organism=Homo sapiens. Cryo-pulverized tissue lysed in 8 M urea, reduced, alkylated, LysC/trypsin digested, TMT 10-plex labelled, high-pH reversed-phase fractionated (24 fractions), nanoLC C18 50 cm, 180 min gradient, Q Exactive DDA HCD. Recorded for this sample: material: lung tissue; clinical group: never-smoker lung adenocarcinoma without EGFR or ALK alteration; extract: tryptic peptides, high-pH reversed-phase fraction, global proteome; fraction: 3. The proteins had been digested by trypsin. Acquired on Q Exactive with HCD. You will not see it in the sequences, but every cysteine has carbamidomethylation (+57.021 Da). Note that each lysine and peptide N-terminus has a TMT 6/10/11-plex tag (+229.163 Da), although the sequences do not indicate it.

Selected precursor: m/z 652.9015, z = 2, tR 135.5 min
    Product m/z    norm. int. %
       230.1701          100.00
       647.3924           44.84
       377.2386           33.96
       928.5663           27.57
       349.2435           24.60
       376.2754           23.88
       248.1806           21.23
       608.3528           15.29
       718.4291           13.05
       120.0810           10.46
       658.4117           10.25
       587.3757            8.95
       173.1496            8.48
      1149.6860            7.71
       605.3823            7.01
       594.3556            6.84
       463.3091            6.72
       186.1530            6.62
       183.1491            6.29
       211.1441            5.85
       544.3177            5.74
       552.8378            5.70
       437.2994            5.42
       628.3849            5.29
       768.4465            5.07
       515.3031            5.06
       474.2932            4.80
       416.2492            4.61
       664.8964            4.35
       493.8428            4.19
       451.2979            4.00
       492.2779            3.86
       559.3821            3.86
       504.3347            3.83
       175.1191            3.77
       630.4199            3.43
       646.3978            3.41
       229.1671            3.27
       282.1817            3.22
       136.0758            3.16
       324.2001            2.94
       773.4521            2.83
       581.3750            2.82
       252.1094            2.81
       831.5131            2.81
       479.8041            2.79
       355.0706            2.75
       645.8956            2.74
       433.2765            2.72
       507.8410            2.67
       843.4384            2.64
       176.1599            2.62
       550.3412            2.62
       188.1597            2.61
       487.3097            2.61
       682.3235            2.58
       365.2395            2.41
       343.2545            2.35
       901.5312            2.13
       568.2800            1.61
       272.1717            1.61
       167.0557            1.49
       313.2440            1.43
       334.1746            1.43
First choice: FPLAPSSK
Confidence in the match: very high, 99%
Could also be: none
Modified residues: only the fixed ones | Matched intensity: 64% | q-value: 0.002 | Neutral mass: 1303.788 Da | Peptide ends: one end was not made by the enzyme | Order not shown by the fragments: none
Annotated peaks:
| m/z | ion |
|---|---|
| 120.0810 | imm(F) |
| 183.1491 | internal PL-CO |
| 211.1441 | internal PL |
| 230.1701 | cleaved tag |
| 282.1817 | internal PLA |
| 324.2001 | y4(2+) |
| 349.2435 | a1 |
| 376.2754 | y1 |
| 377.2386 | b1 |
| 463.3091 | y2 |
| 474.2932 | b2 |
| 550.3412 | y3 |
| 559.3821 | a3 |
| 587.3757 | b3 |
| 630.4199 | a4 |
| 647.3924 | y4 |
| 658.4117 | b4 |
| 718.4291 | y5 |
| 831.5131 | y6 |
| 928.5663 | y7 |